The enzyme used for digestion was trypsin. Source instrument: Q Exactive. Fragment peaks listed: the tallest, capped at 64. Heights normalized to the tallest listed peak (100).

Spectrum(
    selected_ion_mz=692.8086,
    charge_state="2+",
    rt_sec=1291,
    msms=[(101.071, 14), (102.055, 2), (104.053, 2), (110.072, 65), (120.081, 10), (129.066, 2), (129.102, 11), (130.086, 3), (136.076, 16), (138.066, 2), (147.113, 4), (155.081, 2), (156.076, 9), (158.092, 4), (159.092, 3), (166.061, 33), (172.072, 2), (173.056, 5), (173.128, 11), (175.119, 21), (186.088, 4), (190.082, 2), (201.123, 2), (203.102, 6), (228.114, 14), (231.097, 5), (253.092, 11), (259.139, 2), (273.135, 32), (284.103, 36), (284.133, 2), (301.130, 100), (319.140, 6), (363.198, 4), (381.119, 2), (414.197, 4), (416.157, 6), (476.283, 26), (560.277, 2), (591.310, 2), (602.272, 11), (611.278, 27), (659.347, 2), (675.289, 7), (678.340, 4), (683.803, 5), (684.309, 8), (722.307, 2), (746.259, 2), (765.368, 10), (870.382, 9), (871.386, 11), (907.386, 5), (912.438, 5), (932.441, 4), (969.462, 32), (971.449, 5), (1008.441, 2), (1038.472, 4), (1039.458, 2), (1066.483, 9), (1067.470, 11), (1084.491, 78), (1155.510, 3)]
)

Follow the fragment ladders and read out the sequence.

Since the precursor at m/z 692.8086 has charge 2+, its neutral mass is 1383.603 Da.

y series, C-terminal end first, starting from the mass of water plus a proton (19.018):
y1 175.119: +156.101 = R
y3 363.198: +188.079 = a gap consistent with G + M, or S + T
y4 476.283: +113.085 = L/I
y5 591.310: +115.027 = D
y6 678.340: +87.030 = S
y7 765.368: +87.028 = S
y8 912.438: +147.070 = F
y9 969.462: +57.024 = G
y10 1084.491: +115.029 = a mass that would fit D
Remainder from the last y ion to MH+: 300.12 = a gap consistent with H + Y, or N + W

b-ion series, N-terminus onward, starting at 1.007 (a proton):
b2 301.130: +300.123 = a gap consistent with H + Y, or N + W
b3 416.157: +115.027 = a mass that would fit D

Putting the steps together: [gap 300.123][gap 115.027]GFSSDL[gap 188.079]R. This is not a full sequence. L = Leu or Ile.

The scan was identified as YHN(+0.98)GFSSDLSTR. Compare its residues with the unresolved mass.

Gap 300.123 -> YH (300.122)
Gap 115.027 -> N(+0.98) (115.027)
Gap 188.079 -> ST (188.080)
Peptide mass: 1383.606 Da (calculated).

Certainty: 99%
Fragment ions: 110.072 is H immonium | 120.081 is F immonium | 136.076 is Y immonium | 158.092 is y1-NH3 | 173.056 is N(+0.98)G internal | 173.128 is LS-CO internal | 175.119 is y1 | 201.123 is LS internal | 253.092 is HN(+0.98) internal | 259.139 is y2-NH3 | 273.135 is a2 | 301.130 is b2 | 363.198 is y3 | 416.157 is b3 | 476.283 is y4 | 591.310 is y5 | 602.272 is y11-H2O 2+ | 611.278 is y11 2+ | 678.340 is y6 | 683.803 is parent-H2O 2+ | 684.309 is parent-H2O 2+ iso1 | 765.368 is y7 | 912.438 is y8 | 969.462 is y9 | 1066.483 is y10-H2O | 1067.470 is y10-NH3 | 1084.491 is y10